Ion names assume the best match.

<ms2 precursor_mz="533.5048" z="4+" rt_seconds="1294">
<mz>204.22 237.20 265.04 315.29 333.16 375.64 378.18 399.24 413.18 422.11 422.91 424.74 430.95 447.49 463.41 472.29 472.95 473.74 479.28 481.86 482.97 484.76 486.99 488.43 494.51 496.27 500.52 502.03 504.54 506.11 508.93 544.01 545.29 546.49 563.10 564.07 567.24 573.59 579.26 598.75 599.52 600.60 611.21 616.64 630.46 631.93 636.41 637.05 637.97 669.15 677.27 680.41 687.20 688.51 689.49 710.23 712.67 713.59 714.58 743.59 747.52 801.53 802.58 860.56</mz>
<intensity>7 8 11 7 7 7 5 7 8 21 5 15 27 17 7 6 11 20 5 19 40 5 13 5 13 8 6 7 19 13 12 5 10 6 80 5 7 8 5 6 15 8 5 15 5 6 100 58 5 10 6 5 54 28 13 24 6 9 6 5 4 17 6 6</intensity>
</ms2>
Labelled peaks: 204.22 (y2) | 333.16 (y3) | 545.29 (y5) | 447.49 (y8^2) | 482.97 (y9^2) | 563.10 (y10^2) | 636.41 (y11^2) | 424.74 (y11^3) | 710.23 (y12^2) | 599.52 (b5) | 713.59 (b6) | 860.56 (b7) | 430.95 (b7^2) | 504.54 (b8^2) | 473.74 (y12^3 or y9-H2O^2)
Sequence: IRITDNM[Oxidation]FC[Carbamidomethyl]AGYKPDEGK - 99%
PTMs: oxidation on M7 and carbamidomethylation on C9 | Monoisotopic mass: 2129.9874 Da | Matched intensity: 44% | Bond coverage: 9 of 17 | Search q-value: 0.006 | Observed mass: 2129.990 Da | Residues whose order the peaks leave open: I1-D5, G11-K13, P14-D15, G17-K18

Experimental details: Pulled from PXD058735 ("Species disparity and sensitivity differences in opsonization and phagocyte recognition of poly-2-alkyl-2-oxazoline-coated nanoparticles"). The proteins were cleaved with trypsin. MS2 spectra: CID, acquired on LTQ Orbitrap. Expect fragment mass errors of up to 0.5 m/z.